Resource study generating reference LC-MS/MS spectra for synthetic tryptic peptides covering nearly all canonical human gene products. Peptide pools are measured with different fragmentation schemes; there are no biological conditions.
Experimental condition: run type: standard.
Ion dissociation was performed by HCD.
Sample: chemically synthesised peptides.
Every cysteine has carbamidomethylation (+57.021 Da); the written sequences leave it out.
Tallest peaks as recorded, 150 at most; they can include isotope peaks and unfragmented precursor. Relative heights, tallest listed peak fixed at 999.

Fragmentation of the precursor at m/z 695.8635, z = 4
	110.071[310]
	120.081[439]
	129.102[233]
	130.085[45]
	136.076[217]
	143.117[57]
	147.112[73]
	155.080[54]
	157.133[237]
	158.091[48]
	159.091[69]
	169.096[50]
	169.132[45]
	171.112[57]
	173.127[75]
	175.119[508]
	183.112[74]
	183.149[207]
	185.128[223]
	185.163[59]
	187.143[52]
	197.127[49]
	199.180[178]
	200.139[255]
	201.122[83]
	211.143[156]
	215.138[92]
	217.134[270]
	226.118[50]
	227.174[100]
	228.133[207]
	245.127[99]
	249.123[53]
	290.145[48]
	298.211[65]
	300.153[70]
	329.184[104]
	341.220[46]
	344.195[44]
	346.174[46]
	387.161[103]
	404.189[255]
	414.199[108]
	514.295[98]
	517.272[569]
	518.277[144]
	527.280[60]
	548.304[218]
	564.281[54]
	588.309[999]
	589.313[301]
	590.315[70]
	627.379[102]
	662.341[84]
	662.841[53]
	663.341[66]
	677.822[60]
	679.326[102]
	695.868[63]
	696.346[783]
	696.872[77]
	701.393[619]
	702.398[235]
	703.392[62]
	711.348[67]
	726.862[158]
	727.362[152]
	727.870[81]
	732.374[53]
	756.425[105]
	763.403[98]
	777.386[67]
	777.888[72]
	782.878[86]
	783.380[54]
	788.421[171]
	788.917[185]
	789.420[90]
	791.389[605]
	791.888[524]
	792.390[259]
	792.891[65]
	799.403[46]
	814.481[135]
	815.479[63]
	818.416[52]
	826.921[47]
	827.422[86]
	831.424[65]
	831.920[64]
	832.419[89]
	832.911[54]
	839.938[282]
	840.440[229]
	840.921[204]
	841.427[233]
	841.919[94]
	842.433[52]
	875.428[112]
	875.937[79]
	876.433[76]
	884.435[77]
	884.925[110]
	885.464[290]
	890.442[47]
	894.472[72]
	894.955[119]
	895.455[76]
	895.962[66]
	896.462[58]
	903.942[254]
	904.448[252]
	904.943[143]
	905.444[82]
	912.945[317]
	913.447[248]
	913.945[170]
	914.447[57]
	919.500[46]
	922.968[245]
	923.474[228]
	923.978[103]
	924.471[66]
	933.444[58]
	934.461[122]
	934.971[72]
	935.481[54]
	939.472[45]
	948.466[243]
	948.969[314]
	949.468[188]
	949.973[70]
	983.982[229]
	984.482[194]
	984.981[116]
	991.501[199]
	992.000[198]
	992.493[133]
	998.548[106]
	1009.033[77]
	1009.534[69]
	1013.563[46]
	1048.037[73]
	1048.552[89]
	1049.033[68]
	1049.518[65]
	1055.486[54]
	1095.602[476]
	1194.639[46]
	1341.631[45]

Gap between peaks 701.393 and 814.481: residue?
The peaks are 113.088 apart, matching leucine or isoleucine (L/I) with residue mass 113.084.

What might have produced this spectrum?
#1 NLGELVHRFQEEEVSGAALLALNDR - 0.99

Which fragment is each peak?
175.119 y1 | 290.145 y2 | 404.189 y3 | 517.272 y4 | 588.309 y5 | 701.393 y6 | 814.481 y7 | 1013.563 y10 | 228.133 b2 | 414.199 b4 | 527.280 b5 | 763.403 b7 | 919.500 b8 | 1194.639 b10 | 662.341 b11++ | 726.862 b12++ | 791.389 b13++ | 840.921 b14++ | 884.435 b15++ | 912.945 b16++ | 948.466 b17++ | 983.982 b18++ | 158.091 y1-NH3 | 387.161 y3-NH3 | 782.878 b13-NH3++ | 875.428 b15-H2O++ | 903.942 b16-H2O++ | 200.139 a2 | 695.868 prec++++ | 143.117 internal LG-CO | 157.133 internal AL-CO | 171.112 internal LG | 185.128 internal AL | 199.180 internal LL-CO | 227.174 internal LL | 298.211 internal ALL | 300.153 internal LGE | 110.071 imm. H | 120.081 imm. F | 518.277 y4 isotope | 589.313 y5 isotope | 590.315 y5 2nd isotope | 662.841 b11++ isotope | 663.341 b11++ 2nd isotope | 702.398 y6 isotope | 727.362 b12++ isotope | 727.870 b12++ 2nd isotope | 783.380 b13-NH3++ isotope | 791.888 b13++ isotope | 792.390 b13++ 2nd isotope | 792.891 b13++ 3rd isotope | 815.479 y7 isotope | 841.427 b14++ isotope | 875.937 b15-H2O++ isotope | 876.433 b15-H2O++ 2nd isotope | 904.448 b16-H2O++ isotope | 904.943 b16-H2O++ 2nd isotope | 905.444 b16-H2O++ 3rd isotope | 913.447 b16++ isotope | 913.945 b16++ 2nd isotope | 914.447 b16++ 3rd isotope | 948.969 b17++ isotope | 949.468 b17++ 2nd isotope | 949.973 b17++ 3rd isotope | 984.482 b18++ isotope | 984.981 b18++ 2nd isotope

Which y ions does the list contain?
y1, y2, y3, y4, y5, y6, y7 and y10.

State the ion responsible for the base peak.
The identity of the m/z 588.309 peak is y5: the last 5 residues (ALNDR), charge 1+.

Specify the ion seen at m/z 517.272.
The signal at m/z 517.272 corresponds to y4, namely the last 4 residues (LNDR), charge 1+.